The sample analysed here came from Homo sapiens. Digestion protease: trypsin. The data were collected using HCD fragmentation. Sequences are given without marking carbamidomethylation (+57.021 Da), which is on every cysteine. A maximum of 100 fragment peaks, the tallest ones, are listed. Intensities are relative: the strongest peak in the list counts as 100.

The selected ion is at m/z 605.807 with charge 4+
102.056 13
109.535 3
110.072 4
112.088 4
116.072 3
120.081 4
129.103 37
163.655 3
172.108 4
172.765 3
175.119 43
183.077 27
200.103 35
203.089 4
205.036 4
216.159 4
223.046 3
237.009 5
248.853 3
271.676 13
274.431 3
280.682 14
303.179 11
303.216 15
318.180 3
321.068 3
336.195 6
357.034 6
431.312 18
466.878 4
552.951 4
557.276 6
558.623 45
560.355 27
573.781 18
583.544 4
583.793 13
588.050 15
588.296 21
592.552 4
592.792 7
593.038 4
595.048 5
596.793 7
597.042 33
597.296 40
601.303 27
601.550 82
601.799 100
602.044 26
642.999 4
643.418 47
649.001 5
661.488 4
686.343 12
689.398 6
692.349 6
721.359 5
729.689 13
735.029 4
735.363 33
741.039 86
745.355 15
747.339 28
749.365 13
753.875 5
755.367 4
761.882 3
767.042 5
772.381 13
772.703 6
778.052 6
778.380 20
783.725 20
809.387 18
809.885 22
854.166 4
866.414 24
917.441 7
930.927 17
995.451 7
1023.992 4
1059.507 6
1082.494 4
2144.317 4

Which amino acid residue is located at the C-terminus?
R (arginine).

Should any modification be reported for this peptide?
Nope.

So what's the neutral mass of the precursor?
2419.199 Da, from (m/z − 1.00728) × 4.

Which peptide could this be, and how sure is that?
AQFERDLQTRDEQNEEKKR
Certainty: near certain

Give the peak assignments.
imm. E: 102.056
imm. R-NH3: 112.088
imm. F: 120.081
a2: 172.108
y1: 175.119
b2-NH3: 183.077
b2: 200.103
y3²⁺: 216.159
y4-H2O²⁺: 271.676
y4²⁺: 280.682
y2: 303.216
y5-H2O²⁺: 336.195
y3: 431.312
y13³⁺: 558.623
y4: 560.355
y18⁴⁺: 588.050
y9²⁺: 588.296
prec-H2O⁴⁺: 601.303
prec-NH3⁴⁺: 601.550
prec-NH3⁴⁺ 13C: 601.799
y15³⁺: 649.001
y5: 689.398
y17³⁺: 741.039
b12²⁺: 745.355
b6: 747.339
b18³⁺: 749.365
y12-NH3²⁺: 772.381
y18³⁺: 783.725
b13²⁺: 809.387
b13²⁺ 13C: 809.885
b14²⁺: 866.414
b15²⁺: 930.927
b16²⁺: 995.451
b17²⁺: 1059.507